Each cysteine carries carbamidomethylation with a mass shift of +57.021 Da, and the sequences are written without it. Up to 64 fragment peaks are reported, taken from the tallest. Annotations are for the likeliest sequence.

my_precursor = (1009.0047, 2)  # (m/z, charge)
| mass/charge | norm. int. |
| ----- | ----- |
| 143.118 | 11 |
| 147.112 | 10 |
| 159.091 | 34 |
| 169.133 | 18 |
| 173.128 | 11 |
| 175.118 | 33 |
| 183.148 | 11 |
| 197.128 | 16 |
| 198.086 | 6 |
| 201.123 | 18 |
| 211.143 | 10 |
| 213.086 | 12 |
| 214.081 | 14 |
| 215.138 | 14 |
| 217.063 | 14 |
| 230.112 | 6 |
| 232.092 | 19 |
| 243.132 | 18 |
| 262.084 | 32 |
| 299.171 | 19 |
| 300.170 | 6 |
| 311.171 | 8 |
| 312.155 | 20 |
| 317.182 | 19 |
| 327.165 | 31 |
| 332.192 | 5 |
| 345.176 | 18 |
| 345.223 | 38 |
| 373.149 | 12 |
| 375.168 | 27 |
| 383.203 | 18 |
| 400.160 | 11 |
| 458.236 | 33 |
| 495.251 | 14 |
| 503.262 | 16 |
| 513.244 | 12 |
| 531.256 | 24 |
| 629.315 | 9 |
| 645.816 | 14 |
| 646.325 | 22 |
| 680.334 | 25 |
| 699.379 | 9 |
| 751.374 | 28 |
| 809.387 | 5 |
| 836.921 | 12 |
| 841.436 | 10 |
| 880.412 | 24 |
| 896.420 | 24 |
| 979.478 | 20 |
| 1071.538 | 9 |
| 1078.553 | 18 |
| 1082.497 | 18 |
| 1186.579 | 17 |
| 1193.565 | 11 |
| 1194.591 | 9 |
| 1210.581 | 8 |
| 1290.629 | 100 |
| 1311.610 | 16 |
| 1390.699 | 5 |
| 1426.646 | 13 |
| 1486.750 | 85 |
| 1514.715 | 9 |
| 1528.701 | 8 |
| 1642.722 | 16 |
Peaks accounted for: 147.112 y1, 332.192 y4, 495.251 y5, 680.334 y7, 751.374 y8, 880.412 y9, 979.478 y10, 1078.553 y11, 1193.565 y12, 1290.629 y13, 645.816 y13^2+, 1486.750 y15, 836.921 y16^2+, 232.092 b3, 345.176 b4, 531.256 b5, 201.123 y2-17, 214.081 b3-18, 327.165 b4-18, 513.244 b5-18, 317.182 a4, 503.262 a5, 169.133 int(PV-28), 197.128 int(PV), 213.086 int(PD), 300.170 int(IW), 312.155 int(VPD), 159.091 immonium W
Top candidate: SGSIWPVPDVVEAGQYGGAK (confidence 99%)
Mods: none | Elemental formula: C91H137N23O29 | Calculated monoisotopic mass: 2015.9953 Da | Precursor mass error: -0.2 ppm | Share of listed intensity explained: 54% | Backbone bonds with an ion: 13 of 19 | Taxon: Phaeodactylum tricornutum | Neutral mass: 2015.995 Da
Another precursor seems to contribute: M[+15.9949]NIDTDTQWSYWDGLR, 2+, precursor 1008.94. Ions: 175.118 y1, 262.084 b2, 345.223 y3, 375.168 b3, 646.325 y5, 809.387 y6, 896.420 y7, 1082.497 y8, 1311.610 y10

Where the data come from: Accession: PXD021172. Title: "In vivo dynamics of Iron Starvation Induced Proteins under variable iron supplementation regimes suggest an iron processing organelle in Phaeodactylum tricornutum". Sample: Phaeodactylum tricornutum. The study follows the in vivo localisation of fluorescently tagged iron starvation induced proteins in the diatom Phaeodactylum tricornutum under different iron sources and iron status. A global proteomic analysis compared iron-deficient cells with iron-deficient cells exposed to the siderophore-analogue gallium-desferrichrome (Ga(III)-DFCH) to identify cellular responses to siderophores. Cells grown in Mf medium, then 3 days iron-deficient ± 1 µM Ga(III)-DFCH; sonication with digitonin, acetone precipitation, trypsin digestion, ZipTip desalting; nanoLC C18 50 cm, 2 h gradient, Q Exactive Plus, HCD Top20 DDA. Sample details: material: cells. Protein cleavage by trypsin. Recorded on Q Exactive Plus.